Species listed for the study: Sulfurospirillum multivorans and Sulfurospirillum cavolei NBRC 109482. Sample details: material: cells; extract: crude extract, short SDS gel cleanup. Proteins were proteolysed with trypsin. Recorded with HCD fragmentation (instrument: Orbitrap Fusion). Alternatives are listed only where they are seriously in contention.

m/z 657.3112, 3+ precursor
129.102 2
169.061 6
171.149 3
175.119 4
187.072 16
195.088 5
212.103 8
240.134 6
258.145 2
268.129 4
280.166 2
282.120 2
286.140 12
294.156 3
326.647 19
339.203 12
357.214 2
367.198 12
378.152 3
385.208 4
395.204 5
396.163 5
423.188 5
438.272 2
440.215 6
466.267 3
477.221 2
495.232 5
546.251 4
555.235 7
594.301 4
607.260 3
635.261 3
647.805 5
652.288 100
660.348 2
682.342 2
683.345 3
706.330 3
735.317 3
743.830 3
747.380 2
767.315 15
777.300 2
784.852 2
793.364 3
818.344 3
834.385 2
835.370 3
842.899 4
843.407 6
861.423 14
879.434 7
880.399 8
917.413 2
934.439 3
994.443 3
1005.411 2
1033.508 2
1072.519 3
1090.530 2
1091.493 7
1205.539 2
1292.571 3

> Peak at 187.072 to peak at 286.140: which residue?
Difference 99.068, in line with valine (V) (residue mass 99.068).

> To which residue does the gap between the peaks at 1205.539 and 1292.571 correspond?
Observed difference: 87.032. Matching residue: serine (S). Residue mass: 87.032.

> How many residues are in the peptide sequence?
18 residues.

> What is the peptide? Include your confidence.
#1 EGVVVGHSNPNLDPC[Carbamidomethyl]GYR	99%

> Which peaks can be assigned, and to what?
169.06  b2-H2O
175.12  y1
187.07  b2
195.09  internal GH
212.10  internal NP
258.15  a3
268.13  b3-H2O
282.12  internal GHS
286.14  b3
294.16  internal VGH
326.65  y5++
357.21  a4
367.20  b4-H2O
385.21  b4
395.20  y3
396.16  internal GHSN
440.22  internal PNLD
466.27  b5-H2O
546.25  y9++
555.24  y4
635.26  y5-NH3
652.29  y5
660.35  b7-H2O
735.32  y13-NH3++
743.83  y13++
747.38  b8-H2O
767.32  y6
784.85  y14-NH3++
793.36  y14++
834.39  y15-NH3++
842.90  y15++
843.41  y15++ isotope
861.42  b9-H2O
879.43  b9
880.40  y7
994.44  y8
1072.52  b11-H2O
1090.53  b11
1091.49  y9
1205.54  y10
1292.57  y11

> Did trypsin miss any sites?
No missed cleavages.

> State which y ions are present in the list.
y1, y3, y4, y5, y6, y7, y8, y9, y10, y11, y13, y14 and y15.

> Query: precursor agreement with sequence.
Computed m/z 657.3110, giving +0.3 ppm error.